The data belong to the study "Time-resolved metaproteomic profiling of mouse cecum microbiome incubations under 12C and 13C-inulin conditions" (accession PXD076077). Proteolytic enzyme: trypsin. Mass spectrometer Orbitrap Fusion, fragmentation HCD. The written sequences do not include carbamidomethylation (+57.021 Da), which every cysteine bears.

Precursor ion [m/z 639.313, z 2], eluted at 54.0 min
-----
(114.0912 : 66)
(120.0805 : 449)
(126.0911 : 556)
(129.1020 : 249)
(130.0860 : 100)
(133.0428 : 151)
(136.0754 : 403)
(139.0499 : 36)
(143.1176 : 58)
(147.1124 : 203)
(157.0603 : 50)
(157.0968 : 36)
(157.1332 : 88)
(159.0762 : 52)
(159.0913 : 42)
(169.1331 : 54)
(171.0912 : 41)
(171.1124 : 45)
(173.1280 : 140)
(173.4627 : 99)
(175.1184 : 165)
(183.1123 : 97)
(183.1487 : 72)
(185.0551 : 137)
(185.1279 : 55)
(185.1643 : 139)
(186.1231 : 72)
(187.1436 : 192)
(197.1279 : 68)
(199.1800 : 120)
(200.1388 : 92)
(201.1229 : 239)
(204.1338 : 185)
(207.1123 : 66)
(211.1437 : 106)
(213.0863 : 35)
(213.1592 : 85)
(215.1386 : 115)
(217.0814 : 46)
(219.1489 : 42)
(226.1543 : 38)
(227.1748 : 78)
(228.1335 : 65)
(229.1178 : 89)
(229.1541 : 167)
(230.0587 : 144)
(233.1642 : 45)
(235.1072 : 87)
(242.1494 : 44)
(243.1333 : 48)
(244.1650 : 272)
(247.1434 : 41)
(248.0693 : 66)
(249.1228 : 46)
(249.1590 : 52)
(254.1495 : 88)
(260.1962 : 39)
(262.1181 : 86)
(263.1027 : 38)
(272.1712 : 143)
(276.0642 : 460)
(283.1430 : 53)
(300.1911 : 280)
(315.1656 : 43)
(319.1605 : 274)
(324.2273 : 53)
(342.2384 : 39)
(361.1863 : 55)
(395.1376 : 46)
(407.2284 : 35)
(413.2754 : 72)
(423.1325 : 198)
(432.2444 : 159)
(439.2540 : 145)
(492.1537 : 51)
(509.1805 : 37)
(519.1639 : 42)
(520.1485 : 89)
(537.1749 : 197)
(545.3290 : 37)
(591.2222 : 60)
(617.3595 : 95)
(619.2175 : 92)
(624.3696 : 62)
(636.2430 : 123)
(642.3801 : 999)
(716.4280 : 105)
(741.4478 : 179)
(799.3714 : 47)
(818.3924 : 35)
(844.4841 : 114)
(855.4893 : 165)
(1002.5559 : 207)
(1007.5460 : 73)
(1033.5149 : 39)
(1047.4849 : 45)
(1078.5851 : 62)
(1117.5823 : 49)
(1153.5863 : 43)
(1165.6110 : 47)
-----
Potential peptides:
  CDFNVPLIDGK - 99%
Molecular formula: C56H88N14O18S; Calculated mass: 1276.6122 Da; Matched intensity: 44%; Bonds covered: 10 of 10; Precursor neutral mass: 1276.611 Da; Order taken from the database: none
Interpreted peaks: [(120.0805, "imm(F)"), (129.1020, "y1-H2O"), (130.0860, "y1-NH3"), (133.0428, "a1"), (147.1124, "y1"), (186.1231, "y2-H2O"), (204.1338, "y2"), (248.0693, "a2"), (276.0642, "b2"), (319.1605, "y3"), (324.2273, "int. PLI"), (361.1863, "int. FNV"), (395.1376, "a3"), (423.1325, "b3"), (432.2444, "y4"), (439.2540, "int. PLID"), (509.1805, "a4"), (519.1639, "b4-H2O"), (520.1485, "b4-NH3"), (537.1749, "b4"), (545.3290, "y5"), (619.2175, "b5-NH3"), (624.3696, "y6-H2O"), (636.2430, "b5"), (642.3801, "y6"), (741.4478, "y7"), (855.4893, "y8"), (1002.5559, "y9"), (1117.5823, "y10")]